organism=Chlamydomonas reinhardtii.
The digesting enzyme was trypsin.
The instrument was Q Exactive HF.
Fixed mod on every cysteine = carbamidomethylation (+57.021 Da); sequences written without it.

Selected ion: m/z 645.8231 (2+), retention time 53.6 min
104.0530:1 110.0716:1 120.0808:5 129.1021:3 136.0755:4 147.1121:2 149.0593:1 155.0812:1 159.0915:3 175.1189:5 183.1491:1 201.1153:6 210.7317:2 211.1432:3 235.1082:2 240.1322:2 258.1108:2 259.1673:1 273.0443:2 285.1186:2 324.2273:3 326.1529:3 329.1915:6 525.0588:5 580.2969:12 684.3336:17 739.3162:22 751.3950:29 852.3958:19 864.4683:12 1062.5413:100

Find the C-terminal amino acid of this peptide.
Arginine (R)

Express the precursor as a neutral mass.
1289.632 Da, i.e. (m/z − 1.00728) × 2.

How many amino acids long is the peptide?
The peptide is 11 residues long.

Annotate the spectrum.
y1 at 175.1189; y6 at 739.3162; y7 at 852.3958; y9 at 1062.5413; y10²⁺ at 580.2969; b3 at 326.1529; PL-CO internal at 183.1491; PL internal at 211.1432; PLI internal at 324.2273; imm M at 104.0530; imm F at 120.0808

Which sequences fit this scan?
MPPLIFAGECR (prob. 0.98)

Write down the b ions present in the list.
b3.

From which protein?
Phospho-2-dehydro-3-deoxyheptonate aldolase (CHLRE_17g726750v5, A8J6Q7), residues 84 to 94.

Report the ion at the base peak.
The peak at m/z 1062.5413 is y9: the last 9 residues (PLIFAGECR), charge 1+.

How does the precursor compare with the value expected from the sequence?
Compared with the calculated m/z (645.8203), the error amounts to +4.3 ppm.